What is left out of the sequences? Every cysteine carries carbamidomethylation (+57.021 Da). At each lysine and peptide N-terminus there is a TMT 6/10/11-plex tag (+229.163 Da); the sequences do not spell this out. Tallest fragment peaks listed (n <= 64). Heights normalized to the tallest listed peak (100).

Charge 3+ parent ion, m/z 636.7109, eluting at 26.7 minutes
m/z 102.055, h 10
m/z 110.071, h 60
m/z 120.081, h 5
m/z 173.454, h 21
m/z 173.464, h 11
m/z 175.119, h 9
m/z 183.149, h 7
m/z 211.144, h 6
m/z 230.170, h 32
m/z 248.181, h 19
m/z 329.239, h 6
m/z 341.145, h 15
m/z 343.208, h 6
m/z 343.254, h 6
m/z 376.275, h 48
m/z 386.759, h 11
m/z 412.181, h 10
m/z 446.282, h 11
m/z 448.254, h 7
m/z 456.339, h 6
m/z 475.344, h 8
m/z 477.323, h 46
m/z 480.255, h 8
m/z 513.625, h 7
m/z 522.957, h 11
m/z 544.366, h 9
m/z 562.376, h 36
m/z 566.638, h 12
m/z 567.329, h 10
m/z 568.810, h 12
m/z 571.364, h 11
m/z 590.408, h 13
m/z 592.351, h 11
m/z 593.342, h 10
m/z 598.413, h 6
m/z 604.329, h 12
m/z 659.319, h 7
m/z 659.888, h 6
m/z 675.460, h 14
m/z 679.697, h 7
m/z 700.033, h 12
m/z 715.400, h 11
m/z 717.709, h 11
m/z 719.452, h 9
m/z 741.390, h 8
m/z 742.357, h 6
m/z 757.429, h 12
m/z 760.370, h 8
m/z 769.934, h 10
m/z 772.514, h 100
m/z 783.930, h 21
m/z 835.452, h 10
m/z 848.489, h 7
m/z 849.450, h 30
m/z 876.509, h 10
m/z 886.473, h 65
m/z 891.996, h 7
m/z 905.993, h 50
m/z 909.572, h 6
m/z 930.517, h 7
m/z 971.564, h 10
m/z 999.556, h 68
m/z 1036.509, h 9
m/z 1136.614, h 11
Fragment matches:
* 102.055 = imm. E
* 110.071 = imm. H
* 183.149 = PL-CO internal
* 211.144 = PL internal
* 230.170 = tag ion
* 343.254 = b1
* 376.275 = y1
* 386.759 = y5(2+)
* 446.282 = y6-H2O(2+)
* 456.339 = b2
* 475.344 = y2
* 544.366 = y3-H2O
* 562.376 = y3
* 568.810 = b8(2+)
* 571.364 = b3
* 675.460 = y4
* 757.429 = b5
* 772.514 = y5
* 886.473 = b6
* 909.572 = y6
* 971.564 = a7
* 999.556 = b7
* 1136.614 = b8
Putative peptide: LLDGEEIHPLSVK (confidence 99%)
PTMs: only the fixed ones | Elemental formula: C81[13C]8H148N18[15N]2O25 | Monoisotopic mass: 1907.1134 Da | Intensity explained: 53% | Cleavages seen: 11 of 12 | From protein: Cilia- and flagella-associated protein 47 (CFAP47, Q6ZTR5) | Protein's organism: Homo sapiens | Neutral mass: 1907.111 Da | Order not fixed by the main ion series: G4-E5

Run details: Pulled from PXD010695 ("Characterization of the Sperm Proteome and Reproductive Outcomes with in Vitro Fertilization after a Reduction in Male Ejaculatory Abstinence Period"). Origin (species): Homo sapiens. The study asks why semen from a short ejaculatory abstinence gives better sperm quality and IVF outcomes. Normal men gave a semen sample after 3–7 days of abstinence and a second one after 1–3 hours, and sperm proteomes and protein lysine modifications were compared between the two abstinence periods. Conditions of this sample: material: sperm from semen; clinical group: normal. The proteins underwent trypsin digestion. For these measurements the instrument was Orbitrap Fusion and fragmentation was done by HCD.